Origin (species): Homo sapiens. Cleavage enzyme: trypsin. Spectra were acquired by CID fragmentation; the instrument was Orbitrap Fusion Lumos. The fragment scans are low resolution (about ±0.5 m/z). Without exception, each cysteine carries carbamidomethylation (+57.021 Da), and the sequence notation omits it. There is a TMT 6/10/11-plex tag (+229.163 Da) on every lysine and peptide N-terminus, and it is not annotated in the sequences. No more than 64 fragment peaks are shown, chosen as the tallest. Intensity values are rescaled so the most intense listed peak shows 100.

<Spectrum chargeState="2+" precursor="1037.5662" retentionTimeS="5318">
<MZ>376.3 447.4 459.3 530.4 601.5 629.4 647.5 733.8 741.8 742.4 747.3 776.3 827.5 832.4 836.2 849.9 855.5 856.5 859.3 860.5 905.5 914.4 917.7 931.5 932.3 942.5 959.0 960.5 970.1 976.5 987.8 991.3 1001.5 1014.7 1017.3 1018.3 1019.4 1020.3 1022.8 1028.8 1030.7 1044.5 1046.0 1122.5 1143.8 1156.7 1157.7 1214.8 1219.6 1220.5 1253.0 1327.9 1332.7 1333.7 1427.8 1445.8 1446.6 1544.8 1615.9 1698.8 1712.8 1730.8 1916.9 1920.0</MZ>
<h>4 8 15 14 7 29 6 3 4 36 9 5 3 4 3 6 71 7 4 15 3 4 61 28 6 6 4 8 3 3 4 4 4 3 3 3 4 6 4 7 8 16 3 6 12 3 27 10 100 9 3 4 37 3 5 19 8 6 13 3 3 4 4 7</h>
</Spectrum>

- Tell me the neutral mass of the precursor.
  2073.118 Da, from (m/z − 1.00728) × 2.

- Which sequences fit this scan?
    NDAVILPSCVEAEAK (prob. 99%)

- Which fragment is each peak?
  376.3: y1, 447.4: y2, 459.3: b2, 530.4: b3, 629.4: b4, 647.5: y4, 742.4: b5, 776.3: y5, 827.5: a6, 855.5: b6, 856.5: b6+i, 1028.8: parent-H2O^2, 1122.5: y8, 1219.6: y9, 1220.5: y9+i, 1332.7: y10, 1333.7: y10+i, 1445.8: y11, 1446.6: y11+i, 1544.8: y12, 1615.9: y13, 1698.8: b14, 1730.8: y14